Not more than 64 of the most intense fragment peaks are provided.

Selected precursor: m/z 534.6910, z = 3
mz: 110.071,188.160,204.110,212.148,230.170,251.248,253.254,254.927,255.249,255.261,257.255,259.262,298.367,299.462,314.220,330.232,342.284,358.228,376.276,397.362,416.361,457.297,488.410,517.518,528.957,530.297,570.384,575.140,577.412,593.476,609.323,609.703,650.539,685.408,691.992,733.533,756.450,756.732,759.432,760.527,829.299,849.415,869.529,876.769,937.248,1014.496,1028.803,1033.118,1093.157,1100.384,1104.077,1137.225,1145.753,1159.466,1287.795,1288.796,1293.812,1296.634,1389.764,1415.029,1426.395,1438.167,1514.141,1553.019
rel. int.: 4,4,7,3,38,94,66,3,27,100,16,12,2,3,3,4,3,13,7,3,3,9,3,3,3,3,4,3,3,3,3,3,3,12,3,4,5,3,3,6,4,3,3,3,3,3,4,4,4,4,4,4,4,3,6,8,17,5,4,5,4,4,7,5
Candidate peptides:
1) [+229.1629]-QVLDAIK[+229.1629]K[+229.1629] - 0.90
Mods: a TMT 6/10/11-plex tag on the N-terminus, a TMT 6/10/11-plex tag on K7 and a TMT 6/10/11-plex tag on K8
Chemical formula: C65[13C]12H135N14[15N]3O18
Calculated mass: 1601.0485 Da
Bonds covered: 7 of 7
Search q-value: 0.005
Precursor neutral mass: 1601.051 Da
Order not fixed by the main ion series: none
Assigned peaks: 230.17 = whole tag, 358.23 = b1, 685.41 = b4, 457.30 = b2, 376.28 = y1, 756.45 = b5, 330.23 = a1, 733.53 = y2, 570.38 = b3, 869.53 = b6

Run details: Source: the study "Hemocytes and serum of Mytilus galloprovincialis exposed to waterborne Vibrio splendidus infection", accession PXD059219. This one is from Mytilus galloprovincialis. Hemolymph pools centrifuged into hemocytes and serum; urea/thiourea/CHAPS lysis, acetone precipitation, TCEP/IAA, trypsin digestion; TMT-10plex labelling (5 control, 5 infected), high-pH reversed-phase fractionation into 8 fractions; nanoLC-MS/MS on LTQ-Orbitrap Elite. Sample conditions: run type: fraction series; material: hemocytes; tmt mix: 5 control and 5 Vibrio splendidus infected pools; fraction: high pH fraction 7. Proteins were subjected to digestion with trypsin. Measurements were performed with LTQ Orbitrap Elite as the instrument.